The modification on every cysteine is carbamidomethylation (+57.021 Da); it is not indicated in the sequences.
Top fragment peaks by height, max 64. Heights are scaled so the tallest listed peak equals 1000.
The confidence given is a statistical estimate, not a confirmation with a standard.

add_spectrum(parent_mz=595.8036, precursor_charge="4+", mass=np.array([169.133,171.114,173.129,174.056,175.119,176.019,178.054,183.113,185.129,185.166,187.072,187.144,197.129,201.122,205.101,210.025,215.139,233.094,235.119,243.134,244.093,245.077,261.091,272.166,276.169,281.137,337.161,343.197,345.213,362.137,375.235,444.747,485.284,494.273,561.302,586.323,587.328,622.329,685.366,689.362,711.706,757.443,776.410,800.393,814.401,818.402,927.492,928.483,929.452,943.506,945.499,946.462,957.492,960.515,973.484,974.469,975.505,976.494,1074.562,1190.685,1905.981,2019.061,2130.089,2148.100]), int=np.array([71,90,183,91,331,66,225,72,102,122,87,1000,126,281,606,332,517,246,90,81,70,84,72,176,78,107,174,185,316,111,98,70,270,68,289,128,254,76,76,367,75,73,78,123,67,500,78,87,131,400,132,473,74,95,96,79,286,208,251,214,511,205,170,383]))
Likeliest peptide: TMEIGGDRVTVFKQEQGEISR (secure, 99%)
Modified residues: none; Molecular formula: C100H166N30O35S; Error: +0.0 ppm; Intensity explained: 37%; Source protein: T-complex protein 1 subunit theta (CCT8, P47079); Protein positions: 360-380; Observed mass: 2379.185 Da; Residues whose order the peaks leave open: T1-M2, G5-F12, G17-E18, I19-S20
Peak annotations:
205.10  a2
1905.98  y17
818.40  y7
946.46  y8
2148.10  y19
689.36  y6
175.12  y1
561.30  y5
1074.56  y9
233.09  b2
2019.06  y18
2130.09  y19-H2O
800.39  y7-H2O
362.14  b3
375.24  y3

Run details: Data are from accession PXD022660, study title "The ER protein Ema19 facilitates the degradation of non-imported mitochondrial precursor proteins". Species listed for the study: Chlamydomonas reinhardtii and Saccharomyces cerevisiae. Recorded for this sample: material: cell lysate; medium: full medium with 2% glucose; extract: GFP-Trap co-immunoprecipitation, on-bead tryptic digest. Digested with trypsin. The instrument in this experiment was Q Exactive HF. Peaks come from MaxQuant's processed lists, in which most multiply charged fragments are given as 1+.